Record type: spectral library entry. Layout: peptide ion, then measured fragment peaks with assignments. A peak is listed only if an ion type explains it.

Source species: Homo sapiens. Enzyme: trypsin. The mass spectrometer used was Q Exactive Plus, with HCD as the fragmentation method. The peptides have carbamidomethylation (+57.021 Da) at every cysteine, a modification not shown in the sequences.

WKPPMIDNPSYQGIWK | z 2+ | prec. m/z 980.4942
129.102; 35 [y1-H2O] | 130.086; 9 [y1-NH3] | 136.075; 10 [immonium Y] | 147.112; 13 [y1] | 159.091; 35 [immonium W]
229.100; 6 [internal-PM] | 298.155; 35 [b2-NH3] | 315.181; 9 [b2] | 316.164; 3 [y2-NH3] | 326.153; 5 [internal-PPM]
333.191; 38 [y2] | 412.232; 3 [b3] | 439.239; 11 [internal-PPMI] | 446.272; 6 [y3] | 457.212; 3 [internal-PMID]
503.293; 11 [y4] | 554.264; 18 [internal-PPMID] | 631.354; 4 [y5] | 668.308; 9 [internal-PPMIDN] | 774.878; 11 [y13 2+]
794.404; 4 [y6] | 814.900; 4 [y14-NH3 2+] | 823.405; 100 [y14 2+] | 978.506; 20 [y8] | 1092.546; 12 [y9]
1207.562; 6 [y10] | 1320.638; 7 [y11] | 1645.805; 14 [y14]
Confidence: confident, 99%

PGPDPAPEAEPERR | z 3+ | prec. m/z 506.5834
127.084; 8 [a2] | 155.079; 14 [b2] | 166.111; 3 [y2 2+] | 175.116; 13 [y1] | 213.087; 9 [internal-PD]
227.103; 3 [internal-PE] | 270.108; 8 [internal-GPD] | 279.161; 5 [y4 2+] | 298.139; 3 [internal-APE] | 331.220; 7 [y2]
367.161; 15 [b4] | 379.201; 6 [y6 2+] | 427.181; 3 [internal-PEAE] | 483.736; 5 [y8-NH3 2+] | 492.248; 28 [y8 2+]
527.767; 7 [y9 2+] | 535.251; 2 [b6] | 540.287; 2 [y4-NH3] | 557.315; 6 [y4] | 567.785; 3 [y10-NH3 2+]
576.293; 100 [y10 2+] | 595.270; 2 [internal-PAPEAE] | 633.806; 4 [y11 2+] | 682.328; 3 [y12 2+] | 710.843; 10 [y13 2+]
740.368; 2 [y6-NH3] | 757.398; 2 [y6] | 966.463; 3 [y8-NH3] | 983.490; 4 [y8]
Confidence: confident, 99%

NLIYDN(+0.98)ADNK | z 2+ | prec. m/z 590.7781
129.102; 55 [y1-H2O] | 130.086; 18 [y1-NH3] | 136.076; 26 [immonium Y] | 147.113; 30 [y1] | 200.139; 100 [a2]
228.134; 41 [b2] | 244.129; 6 [y2-NH3] | 261.155; 29 [y2] | 302.097; 5 [internal-DN(+0.98)A] | 341.218; 28 [b3]
376.182; 8 [y3] | 417.124; 7 [internal-DN(+0.98)AD] | 447.219; 18 [y4] | 562.248; 20 [y5] | 677.277; 14 [y6]
840.334; 29 [y7] | 953.419; 22 [y8]
Confidence: confident, 99%